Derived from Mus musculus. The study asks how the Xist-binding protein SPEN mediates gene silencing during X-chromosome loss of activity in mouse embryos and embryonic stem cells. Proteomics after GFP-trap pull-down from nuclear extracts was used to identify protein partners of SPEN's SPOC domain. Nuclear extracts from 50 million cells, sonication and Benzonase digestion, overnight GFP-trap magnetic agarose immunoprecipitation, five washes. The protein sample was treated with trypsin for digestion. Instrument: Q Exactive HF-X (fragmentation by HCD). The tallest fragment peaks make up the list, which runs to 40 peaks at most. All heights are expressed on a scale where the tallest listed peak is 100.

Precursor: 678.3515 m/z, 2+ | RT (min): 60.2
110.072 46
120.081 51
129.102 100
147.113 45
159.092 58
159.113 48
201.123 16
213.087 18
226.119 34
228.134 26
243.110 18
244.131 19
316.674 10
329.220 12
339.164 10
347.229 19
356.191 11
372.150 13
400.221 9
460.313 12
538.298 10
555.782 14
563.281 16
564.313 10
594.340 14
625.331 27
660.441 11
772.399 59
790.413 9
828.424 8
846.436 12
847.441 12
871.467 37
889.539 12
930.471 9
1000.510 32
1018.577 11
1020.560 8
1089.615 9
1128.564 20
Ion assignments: 538.298: y4+ | 625.331: y5+ | 772.399: y6+ | 871.467: y7+ | 1000.510: y8+ | 1128.564: y9+ | 228.134: b2+ | 356.191: b3+ | 555.782: y9-H2O++ | 339.164: b3-NH3+ | 372.150: internal NQE | 120.081: Imm-F
Call: INQEVFSSLYR (confident)
Theoretical neutral mass: 1354.6881 Da | Precursor mass error: +0.2 ppm | Share of listed intensity explained: 34% | Backbone bonds with an ion: 6 of 10 | Protein match: Kinetochore-associated protein NSL1 homolog (Nsl1, Q8K305) | Protein positions: 216-226 | Organism: Mus musculus | Precursor neutral mass: 1354.688 Da | Order taken from the database: I1-N2, S8-R11
Another precursor seems to contribute: YKDGVPVSVAETQTVISIK, charge 3, m/z 678.71; its peaks: 147.113: y1+ | 347.229: y3+ | 460.313: y4+ | 563.281: b5+ | 846.436: b8+ | 889.539: y8+ | 1018.577: y9+ | 1089.615: y10+